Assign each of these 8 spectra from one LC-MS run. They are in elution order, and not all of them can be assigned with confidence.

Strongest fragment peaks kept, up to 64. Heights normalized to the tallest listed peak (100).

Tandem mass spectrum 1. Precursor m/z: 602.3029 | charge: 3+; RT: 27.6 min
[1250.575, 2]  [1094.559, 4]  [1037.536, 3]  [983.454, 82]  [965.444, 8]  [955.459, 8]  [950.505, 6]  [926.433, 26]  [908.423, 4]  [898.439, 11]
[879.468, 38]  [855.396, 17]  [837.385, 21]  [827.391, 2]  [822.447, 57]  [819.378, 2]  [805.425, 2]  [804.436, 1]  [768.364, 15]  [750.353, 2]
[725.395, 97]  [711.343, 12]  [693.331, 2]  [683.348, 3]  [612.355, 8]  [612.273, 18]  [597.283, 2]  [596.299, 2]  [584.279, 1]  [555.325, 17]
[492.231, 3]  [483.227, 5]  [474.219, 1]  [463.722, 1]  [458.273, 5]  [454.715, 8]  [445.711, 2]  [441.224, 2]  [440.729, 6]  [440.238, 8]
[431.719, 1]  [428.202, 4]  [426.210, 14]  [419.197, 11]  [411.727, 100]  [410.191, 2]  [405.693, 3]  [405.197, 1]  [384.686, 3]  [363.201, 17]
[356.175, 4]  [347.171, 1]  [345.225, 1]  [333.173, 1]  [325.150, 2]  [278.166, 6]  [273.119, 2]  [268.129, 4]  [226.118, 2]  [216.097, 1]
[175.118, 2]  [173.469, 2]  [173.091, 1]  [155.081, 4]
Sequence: QLLQEEVGAVGM[Oxidation]EVMR
ID confidence: 50%
Lower-ranked matches: QLLQEEVGAVGMEVM[Oxidation]R [35%]
Localization is not certain.
Peak annotations (first sequence):
- 175.118: y1
- 410.191: y7-H2O 2+
- 419.197: y7 2+
- 445.711: y8-H2O 2+
- 454.715: y8 2+
- 474.219: y9-H2O 2+
- 483.227: y9 2+
- 596.299: prec-H2O 3+
- 597.283: y11 2+
- 819.378: y7-H2O
- 837.385: y7
- 908.423: y8
- 965.444: y9

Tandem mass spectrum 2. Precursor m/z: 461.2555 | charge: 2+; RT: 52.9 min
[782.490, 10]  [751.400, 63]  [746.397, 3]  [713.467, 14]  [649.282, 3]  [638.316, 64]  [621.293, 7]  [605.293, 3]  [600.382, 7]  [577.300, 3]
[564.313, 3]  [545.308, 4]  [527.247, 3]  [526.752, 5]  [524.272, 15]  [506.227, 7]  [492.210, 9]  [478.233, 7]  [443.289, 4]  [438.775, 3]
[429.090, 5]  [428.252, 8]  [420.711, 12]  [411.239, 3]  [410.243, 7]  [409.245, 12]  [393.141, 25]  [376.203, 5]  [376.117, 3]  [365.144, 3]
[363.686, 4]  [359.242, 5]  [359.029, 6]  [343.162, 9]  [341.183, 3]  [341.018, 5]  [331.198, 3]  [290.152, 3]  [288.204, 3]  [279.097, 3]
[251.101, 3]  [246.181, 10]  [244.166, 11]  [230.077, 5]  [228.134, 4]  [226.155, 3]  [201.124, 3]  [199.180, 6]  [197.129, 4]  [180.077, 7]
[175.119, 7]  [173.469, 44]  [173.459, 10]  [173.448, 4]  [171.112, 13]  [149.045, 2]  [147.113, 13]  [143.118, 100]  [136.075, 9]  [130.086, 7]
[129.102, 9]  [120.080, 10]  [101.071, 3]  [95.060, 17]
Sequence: GLINDYVK
ID confidence: 99%
Formula: C42H68N10O13
Peak annotations:
- 129.102: y1-H2O
- 130.086: y1-NH3
- 136.075: Imm-Y
- 143.118: a2
- 147.113: y1
- 171.112: b2
- 228.134: internal IN
- 230.077: internal ND
- 246.181: y2
- 251.101: internal DY-CO
- 279.097: internal DY
- 343.162: internal IND
- 376.203: y6 2+
- 393.141: internal NDY
- 409.245: y3
- 492.210: internal NDYV
- 506.227: internal INDY
- 524.272: y4
- 621.293: y5-NH3
- 638.316: y5
- 751.400: y6

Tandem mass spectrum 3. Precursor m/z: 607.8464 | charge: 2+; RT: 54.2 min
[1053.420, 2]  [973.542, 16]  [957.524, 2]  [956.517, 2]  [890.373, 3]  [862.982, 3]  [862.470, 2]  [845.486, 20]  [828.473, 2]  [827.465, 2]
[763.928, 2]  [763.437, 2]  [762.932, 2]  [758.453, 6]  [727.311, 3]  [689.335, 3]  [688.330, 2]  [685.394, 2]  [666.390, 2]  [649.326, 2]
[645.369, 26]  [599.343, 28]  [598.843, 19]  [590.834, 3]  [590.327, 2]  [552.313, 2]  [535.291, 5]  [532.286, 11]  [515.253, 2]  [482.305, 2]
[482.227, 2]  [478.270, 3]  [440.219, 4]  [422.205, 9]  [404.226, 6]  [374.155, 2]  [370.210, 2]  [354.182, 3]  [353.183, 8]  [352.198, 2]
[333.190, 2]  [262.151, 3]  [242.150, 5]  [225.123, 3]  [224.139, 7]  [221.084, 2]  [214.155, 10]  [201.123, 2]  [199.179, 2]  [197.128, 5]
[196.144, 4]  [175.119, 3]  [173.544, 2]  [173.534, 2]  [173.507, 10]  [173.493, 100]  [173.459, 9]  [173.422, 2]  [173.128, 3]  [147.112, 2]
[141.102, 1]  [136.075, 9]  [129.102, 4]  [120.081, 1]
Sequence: QLQSIIQAASR
ID confidence: 99%
Formula: C51H91N17O17
Peak annotations:
- 173.128: internal SI-CO
- 175.119: y1
- 201.123: internal SI
- 214.155: a2
- 224.139: b2-H2O
- 225.123: b2-NH3
- 242.150: b2
- 262.151: y2
- 333.190: y3
- 352.198: b3-H2O
- 353.183: b3-NH3
- 370.210: b3
- 404.226: y4
- 440.219: b4-NH3
- 478.270: y9-H2O 2+
- 515.253: y5-NH3
- 532.286: y5
- 552.313: b5-H2O
- 598.843: prec-H2O 2+
- 599.343: prec-H2O 2+ isotope
- 645.369: y6
- 666.390: b6-NH3
- 758.453: y7
- 845.486: y8
- 956.517: y9-NH3
- 957.524: y9-NH3 isotope
- 973.542: y9

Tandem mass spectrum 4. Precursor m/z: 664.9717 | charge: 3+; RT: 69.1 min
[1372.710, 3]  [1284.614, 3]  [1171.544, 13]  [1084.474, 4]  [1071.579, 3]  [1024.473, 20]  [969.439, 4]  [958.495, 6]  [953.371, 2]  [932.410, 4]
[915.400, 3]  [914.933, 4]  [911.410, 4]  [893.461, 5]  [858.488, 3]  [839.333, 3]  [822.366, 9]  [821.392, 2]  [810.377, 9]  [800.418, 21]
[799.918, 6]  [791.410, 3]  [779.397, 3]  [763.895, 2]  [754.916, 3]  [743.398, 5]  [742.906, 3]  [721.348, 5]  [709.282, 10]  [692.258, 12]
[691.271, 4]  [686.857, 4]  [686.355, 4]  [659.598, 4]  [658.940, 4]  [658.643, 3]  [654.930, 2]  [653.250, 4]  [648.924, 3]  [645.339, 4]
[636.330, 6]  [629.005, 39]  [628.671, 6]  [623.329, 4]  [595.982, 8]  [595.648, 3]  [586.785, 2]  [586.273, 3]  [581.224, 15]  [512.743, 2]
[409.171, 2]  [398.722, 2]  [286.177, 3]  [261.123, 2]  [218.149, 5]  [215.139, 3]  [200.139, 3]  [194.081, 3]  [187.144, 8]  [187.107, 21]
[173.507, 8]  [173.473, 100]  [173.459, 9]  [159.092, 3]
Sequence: YYRPTEVDFLQGDC[Carboxymethyl]TK
ID confidence: 90%
Formula: C88H129N21O30S
Peak annotations:
- 409.171: y3
- 512.743: b8 2+
- 581.224: y5
- 586.273: b9 2+
- 691.271: y6-H2O
- 692.258: y6-NH3
- 709.282: y6
- 810.377: b6
- 822.366: y7
- 915.400: b15-NH3 2+
- 969.439: y8
- 1024.473: b8
- 1084.474: y9
- 1171.544: b9
- 1284.614: b10

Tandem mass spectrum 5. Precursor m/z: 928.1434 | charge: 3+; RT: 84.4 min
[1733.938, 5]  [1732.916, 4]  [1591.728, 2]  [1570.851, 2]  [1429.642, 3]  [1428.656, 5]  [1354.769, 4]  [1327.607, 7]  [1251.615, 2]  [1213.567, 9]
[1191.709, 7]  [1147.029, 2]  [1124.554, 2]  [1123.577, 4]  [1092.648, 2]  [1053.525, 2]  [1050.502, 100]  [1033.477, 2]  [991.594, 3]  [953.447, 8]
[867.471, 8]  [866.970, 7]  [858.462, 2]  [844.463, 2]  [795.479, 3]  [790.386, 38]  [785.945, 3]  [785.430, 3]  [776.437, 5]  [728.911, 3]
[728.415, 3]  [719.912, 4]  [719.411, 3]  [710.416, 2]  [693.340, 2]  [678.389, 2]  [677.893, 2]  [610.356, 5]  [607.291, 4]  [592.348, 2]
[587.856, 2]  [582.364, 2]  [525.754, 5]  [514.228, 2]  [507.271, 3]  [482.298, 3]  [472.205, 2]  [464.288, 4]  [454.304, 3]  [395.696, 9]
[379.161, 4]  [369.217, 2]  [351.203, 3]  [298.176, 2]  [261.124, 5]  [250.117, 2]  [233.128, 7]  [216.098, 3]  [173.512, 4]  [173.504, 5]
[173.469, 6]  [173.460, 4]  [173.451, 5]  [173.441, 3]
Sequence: LGPTLQGKPVTVYTNYPYPGEAFNR
ID confidence: 99%
Formula: C129H192N32O37
Peak annotations:
- 216.098: internal TN
- 233.128: internal YP-CO
- 261.124: internal YP
- 298.176: internal PVT
- 351.203: b4-H2O
- 369.217: b4
- 379.161: internal YTN
- 395.696: y7 2+
- 454.304: a5
- 464.288: b5-H2O
- 482.298: b5
- 507.271: y4
- 525.754: y9 2+
- 582.364: a6
- 587.856: b12-NH3 2+
- 592.348: b6-H2O
- 607.291: y10 2+
- 610.356: b6
- 677.893: b13 2+
- 678.389: b13 2+ isotope
- 693.340: y6
- 719.411: b14-H2O 2+
- 719.912: b14-NH3 2+
- 728.415: b14 2+
- 728.911: b14 2+ isotope
- 776.437: b15-H2O 2+
- 785.430: b15 2+
- 790.386: y7
- 795.479: b8
- 858.462: b16-NH3 2+
- 866.970: b16 2+
- 867.471: b16 2+ isotope
- 953.447: y8
- 991.594: b10
- 1033.477: y9-NH3
- 1050.502: y9
- 1092.648: b11
- 1191.709: b12
- 1213.567: y10
- 1327.607: y11
- 1354.769: b13
- 1428.656: y12
- 1591.728: y13
- 1732.916: b16

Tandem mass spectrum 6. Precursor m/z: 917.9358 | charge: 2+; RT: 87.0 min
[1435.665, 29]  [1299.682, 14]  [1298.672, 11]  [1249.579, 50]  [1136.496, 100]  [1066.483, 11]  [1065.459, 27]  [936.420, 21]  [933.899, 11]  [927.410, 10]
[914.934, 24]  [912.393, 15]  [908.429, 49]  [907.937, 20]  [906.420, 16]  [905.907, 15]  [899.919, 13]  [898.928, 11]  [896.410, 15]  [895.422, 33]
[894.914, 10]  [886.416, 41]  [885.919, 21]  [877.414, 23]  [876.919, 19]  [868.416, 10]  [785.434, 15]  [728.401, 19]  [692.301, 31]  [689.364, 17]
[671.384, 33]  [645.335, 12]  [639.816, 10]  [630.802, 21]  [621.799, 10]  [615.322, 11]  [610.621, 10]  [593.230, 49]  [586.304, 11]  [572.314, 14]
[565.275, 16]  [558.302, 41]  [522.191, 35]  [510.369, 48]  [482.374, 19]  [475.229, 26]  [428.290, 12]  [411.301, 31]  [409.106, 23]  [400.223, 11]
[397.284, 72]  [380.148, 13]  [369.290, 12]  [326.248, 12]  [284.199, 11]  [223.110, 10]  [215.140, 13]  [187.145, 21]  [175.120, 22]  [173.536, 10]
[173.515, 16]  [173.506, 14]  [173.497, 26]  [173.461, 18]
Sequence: TLGQWIAENQEC[Carboxymethyl]LGSK
ID confidence: 90%
Formula: C78H123N21O28S
Peak annotations:
- 187.145: a2
- 215.140: b2
- 400.223: b4
- 565.275: y5
- 586.304: b5
- 936.420: y8
- 1065.459: y9
- 1136.496: y10
- 1249.579: y11
- 1435.665: y12

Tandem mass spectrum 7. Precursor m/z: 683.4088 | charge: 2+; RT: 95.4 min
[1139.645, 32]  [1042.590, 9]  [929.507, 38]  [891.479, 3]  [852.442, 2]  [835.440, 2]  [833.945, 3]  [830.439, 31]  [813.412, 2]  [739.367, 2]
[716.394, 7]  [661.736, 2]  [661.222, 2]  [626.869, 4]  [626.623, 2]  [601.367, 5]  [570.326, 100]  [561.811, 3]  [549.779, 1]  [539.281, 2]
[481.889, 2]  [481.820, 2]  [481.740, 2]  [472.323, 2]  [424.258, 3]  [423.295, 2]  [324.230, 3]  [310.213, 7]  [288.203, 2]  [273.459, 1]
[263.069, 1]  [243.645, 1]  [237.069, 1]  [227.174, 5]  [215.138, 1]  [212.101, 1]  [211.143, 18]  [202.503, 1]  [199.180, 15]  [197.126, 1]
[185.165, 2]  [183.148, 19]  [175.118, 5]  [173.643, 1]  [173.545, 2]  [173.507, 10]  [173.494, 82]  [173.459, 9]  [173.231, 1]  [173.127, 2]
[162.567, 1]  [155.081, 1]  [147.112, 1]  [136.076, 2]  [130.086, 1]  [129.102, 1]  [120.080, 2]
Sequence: LLPLVNDEALIR
ID confidence: 99%
Formula: C62H108N16O18
Peak annotations:
- 175.118: y1
- 183.148: internal LP-CO
- 199.180: a2
- 211.143: internal LP
- 227.174: b2
- 288.203: y2
- 310.213: internal PLV
- 324.230: b3
- 423.295: internal LPLV
- 424.258: internal PLVN
- 472.323: y4
- 539.281: internal PLVND
- 561.811: y10-NH3 2+
- 570.326: y10 2+
- 601.367: y5
- 626.869: y11 2+
- 716.394: y6
- 813.412: y7-NH3
- 830.439: y7
- 929.507: y8
- 1042.590: y9
- 1139.645: y10

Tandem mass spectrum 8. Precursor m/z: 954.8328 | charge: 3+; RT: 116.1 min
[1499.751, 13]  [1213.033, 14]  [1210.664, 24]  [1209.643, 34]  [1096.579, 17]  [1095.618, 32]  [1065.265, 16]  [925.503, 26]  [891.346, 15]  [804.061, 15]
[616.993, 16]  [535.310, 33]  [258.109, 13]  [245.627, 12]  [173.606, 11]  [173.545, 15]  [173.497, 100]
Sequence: LGELQALQSSLQEQQNGLNYLSTTVK
ID confidence: 60%
Peak annotations:
- 535.310: y5
- 925.503: y8
- 1095.618: y10
- 1209.643: y11

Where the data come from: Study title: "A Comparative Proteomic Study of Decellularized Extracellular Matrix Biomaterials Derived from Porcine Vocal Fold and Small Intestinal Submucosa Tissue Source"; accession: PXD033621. The material is from Sus scrofa. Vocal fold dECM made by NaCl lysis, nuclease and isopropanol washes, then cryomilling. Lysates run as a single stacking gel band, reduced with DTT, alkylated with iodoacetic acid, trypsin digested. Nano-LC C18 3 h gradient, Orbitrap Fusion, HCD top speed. Conditions of this sample: material: vocal fold; treatment: native (not decellularized). Digestion: trypsin. The measurements were made on Orbitrap Fusion.